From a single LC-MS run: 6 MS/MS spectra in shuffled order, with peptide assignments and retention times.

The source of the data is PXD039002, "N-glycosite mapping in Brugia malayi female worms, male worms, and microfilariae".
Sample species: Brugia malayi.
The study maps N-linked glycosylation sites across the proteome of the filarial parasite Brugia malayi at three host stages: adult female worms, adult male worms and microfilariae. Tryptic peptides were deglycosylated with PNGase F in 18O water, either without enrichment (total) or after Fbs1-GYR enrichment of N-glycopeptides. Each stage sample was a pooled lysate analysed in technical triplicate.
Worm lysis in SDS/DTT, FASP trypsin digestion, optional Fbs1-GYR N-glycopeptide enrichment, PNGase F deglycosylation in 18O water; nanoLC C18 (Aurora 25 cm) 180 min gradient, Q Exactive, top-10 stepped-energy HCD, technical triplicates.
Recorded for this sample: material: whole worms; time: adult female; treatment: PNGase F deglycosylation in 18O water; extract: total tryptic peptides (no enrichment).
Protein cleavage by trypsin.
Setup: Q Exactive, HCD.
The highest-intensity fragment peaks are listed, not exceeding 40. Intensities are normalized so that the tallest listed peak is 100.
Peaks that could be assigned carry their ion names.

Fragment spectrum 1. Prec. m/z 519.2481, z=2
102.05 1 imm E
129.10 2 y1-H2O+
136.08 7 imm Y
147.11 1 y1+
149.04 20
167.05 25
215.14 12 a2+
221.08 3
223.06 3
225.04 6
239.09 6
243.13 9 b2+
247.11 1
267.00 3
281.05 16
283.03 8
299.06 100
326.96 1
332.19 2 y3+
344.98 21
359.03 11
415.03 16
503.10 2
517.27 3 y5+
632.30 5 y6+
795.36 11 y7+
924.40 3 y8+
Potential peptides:
  LEYDGQNAK [99%]
Recorded at 25.8 min

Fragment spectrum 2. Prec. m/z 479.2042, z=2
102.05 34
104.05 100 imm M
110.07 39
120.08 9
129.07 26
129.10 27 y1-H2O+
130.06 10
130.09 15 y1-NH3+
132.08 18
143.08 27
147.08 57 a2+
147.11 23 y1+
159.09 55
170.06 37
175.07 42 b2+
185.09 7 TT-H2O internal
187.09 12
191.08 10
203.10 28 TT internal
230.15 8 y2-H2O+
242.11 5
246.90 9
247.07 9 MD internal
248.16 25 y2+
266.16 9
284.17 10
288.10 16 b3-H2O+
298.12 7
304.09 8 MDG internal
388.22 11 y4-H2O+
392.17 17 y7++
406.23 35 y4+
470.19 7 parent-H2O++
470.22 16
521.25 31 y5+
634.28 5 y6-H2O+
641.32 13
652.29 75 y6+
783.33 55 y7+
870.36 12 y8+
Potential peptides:
  SSMMDGTTK [99%]
Recorded at 22.6 min

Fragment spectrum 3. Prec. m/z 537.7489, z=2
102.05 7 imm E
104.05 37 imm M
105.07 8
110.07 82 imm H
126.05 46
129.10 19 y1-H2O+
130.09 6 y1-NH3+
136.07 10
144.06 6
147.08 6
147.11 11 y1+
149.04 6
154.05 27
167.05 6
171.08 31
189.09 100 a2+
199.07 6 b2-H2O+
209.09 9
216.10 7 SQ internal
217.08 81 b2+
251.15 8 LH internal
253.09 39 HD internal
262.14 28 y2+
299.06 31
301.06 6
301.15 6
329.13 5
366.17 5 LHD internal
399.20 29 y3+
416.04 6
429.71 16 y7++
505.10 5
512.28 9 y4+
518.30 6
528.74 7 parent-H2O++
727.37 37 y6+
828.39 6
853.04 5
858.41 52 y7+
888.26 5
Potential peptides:
  SEMSQLHDK [99%]
Recorded at 21.2 min

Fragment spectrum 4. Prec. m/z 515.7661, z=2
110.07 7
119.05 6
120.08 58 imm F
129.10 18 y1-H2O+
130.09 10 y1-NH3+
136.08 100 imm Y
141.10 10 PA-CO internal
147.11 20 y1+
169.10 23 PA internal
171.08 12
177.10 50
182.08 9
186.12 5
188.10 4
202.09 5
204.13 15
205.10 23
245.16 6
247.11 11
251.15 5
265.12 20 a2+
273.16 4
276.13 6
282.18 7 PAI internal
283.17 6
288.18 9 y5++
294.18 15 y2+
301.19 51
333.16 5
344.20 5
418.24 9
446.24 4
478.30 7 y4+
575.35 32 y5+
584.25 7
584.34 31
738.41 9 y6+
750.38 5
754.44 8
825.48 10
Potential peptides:
  EYYPAIFK [99%]
Recorded at 70.2 min

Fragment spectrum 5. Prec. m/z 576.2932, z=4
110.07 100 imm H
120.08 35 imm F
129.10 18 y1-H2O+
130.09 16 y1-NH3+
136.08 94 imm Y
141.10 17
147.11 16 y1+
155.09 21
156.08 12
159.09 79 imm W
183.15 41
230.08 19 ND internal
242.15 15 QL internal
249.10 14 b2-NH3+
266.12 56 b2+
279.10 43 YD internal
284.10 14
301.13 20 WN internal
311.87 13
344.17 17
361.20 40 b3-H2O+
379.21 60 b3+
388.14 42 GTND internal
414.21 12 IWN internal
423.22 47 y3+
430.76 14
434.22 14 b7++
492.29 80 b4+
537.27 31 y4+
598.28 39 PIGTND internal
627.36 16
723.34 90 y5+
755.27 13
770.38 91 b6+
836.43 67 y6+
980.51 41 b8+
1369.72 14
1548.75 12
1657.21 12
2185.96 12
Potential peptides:
  HQLIYDPIGTNDVIWNFEK [99%]
Recorded at 102.9 min

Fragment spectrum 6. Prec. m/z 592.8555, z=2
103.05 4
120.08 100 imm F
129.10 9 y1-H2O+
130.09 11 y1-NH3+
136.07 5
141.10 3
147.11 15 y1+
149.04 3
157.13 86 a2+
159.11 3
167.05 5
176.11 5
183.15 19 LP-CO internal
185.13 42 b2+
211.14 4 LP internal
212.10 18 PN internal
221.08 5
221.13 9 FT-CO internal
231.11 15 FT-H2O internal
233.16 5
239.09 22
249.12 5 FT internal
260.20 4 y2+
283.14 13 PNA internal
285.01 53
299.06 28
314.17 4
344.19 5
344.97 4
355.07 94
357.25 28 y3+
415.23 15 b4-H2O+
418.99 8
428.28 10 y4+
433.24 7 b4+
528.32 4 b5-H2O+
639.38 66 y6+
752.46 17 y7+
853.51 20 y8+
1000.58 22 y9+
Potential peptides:
  AIFTLPNAPIK [99%]
Recorded at 84.0 min